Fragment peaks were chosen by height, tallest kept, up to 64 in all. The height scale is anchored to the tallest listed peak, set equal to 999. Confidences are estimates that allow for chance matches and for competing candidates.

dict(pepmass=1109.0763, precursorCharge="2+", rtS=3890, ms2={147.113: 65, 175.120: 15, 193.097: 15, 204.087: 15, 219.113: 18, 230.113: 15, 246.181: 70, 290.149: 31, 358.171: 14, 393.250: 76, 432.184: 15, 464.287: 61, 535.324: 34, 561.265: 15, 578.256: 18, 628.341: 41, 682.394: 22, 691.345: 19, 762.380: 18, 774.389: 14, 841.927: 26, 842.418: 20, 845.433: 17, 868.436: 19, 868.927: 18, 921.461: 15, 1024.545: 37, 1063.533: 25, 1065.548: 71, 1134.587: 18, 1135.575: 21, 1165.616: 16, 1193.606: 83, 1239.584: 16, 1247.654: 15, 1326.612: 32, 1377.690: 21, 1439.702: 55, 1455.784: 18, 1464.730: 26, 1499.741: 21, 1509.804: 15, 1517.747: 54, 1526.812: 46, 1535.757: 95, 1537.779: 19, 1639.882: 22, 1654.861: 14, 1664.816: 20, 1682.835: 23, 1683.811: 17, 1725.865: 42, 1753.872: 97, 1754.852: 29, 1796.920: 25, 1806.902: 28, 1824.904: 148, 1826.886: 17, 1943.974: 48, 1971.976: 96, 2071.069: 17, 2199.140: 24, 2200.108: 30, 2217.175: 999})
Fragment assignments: 147.11 (y1 +K); 246.18 (y2 +V); 393.25 (y3 +F); 464.29 (y4 +A); 535.32 (y5 +A); 682.39 (y6 +F); 1024.55 (y10); 1455.78 (y13 +FRQ); 1526.81 (y14 +A); 1639.88 (y15 +L); 578.26 (b5); 691.35 (b6 +L); 762.38 (b7 +A); 1065.55 (b9 +FR); 1193.61 (b10 +Q); 1377.69 (b12 +PS); 1464.73 (b13 +S); 1535.76 (b14 +A); 1682.84 (b15 +F); 841.93 (b15^2+); 1753.87 (b16 +A); 1824.90 (b17 +A); 1971.98 (b18 +F); 1134.59 (y11-H2O); 1135.58 (y11-NH3); 1509.80 (y14-NH3); 432.18 (b4-H2O); 1517.75 (b14-H2O); 1664.82 (b15-H2O); 868.44 (b16-H2O^2+); 868.93 (b16-NH3^2+); 1806.90 (b17-H2O); 193.10 (a2); 1165.62 (a10); 1725.87 (a16); 1796.92 (a17); 1943.97 (a18); 219.11 (int. AF); 230.11 (int. TQ); 290.15 (int. AFA); 358.17 (int. TQQ); 561.27 (int. PSSAFA)
Interpretation: GYTQQLAFRQPSSAFAAFVK 99%
Mods: none
Calculated mass: 2216.1378 Da
Mass error: +0.1 ppm
Cleavages seen: 13 of 19
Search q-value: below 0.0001
Protein: Complement C3 (C3, P01024)
Position in protein: 1052-1071
Organism: Homo sapiens
Neutral mass: 2216.138 Da

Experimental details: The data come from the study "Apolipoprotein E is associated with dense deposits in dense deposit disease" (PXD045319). Material from Homo sapiens was analysed. Sample conditions: material: laser-microdissected glomeruli (FFPE kidney biopsy); clinical group: C3 glomerulonephritis. Enzyme: trypsin.